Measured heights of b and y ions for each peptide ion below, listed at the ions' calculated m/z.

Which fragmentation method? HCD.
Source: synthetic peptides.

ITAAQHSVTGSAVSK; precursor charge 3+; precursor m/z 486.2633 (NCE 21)
215.139  220 b2
234.145  10 y2
325.179  10 y7++
404.719  20 b8++
486.759  190 y10++
548.304  20 y6
550.788  20 y11++
586.307  80 y12++
621.826  1000 y13++
622.331  560 b6
649.352  60 y7
672.349  640 y14++
835.452  20 y9

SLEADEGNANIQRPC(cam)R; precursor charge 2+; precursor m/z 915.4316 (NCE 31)
175.119  60 y1
201.123  90 b2
330.166  70 b3
401.203  20 b4
432.202  160 y3
507.767  20 y8++
516.230  20 b5
564.788  20 y9++
588.303  10 y4
593.299  280 y10++
657.820  1000 y11++
715.334  60 y12++
716.362  20 y5
750.852  290 y13++
815.374  60 y14++
829.446  20 y6
871.916  20 y15++
887.374  10 b9
1114.501  10 b11
1185.591  10 y10
1398.661  80 b13
1429.660  10 y12
1655.744  20 b15

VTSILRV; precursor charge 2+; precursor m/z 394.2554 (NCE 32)
118.086  40 y1
201.123  1000 b2
274.187  30 y2
387.271  160 y3
500.355  140 y4
587.388  820 y5
670.425  40 b6
688.435  510 y6

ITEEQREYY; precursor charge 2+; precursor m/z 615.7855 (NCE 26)
182.081  210 y1
215.139  290 b2
345.145  60 y2
443.717  60 b7++
525.249  60 b8++
559.243  30 y8++
630.288  90 y4
757.384  50 b6
758.347  220 y5
886.427  240 b7
887.389  430 y6
1016.432  1000 y7
1049.490  200 b8
1117.480  770 y8

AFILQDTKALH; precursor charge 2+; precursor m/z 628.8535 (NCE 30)
219.113  1000 b2
332.197  630 b3
406.717  70 y7++
463.259  410 y8++
519.801  560 y9++
551.319  50 b10++
593.335  180 y10++
684.367  90 y6
812.426  750 y7
925.510  810 y8
1038.594  270 y9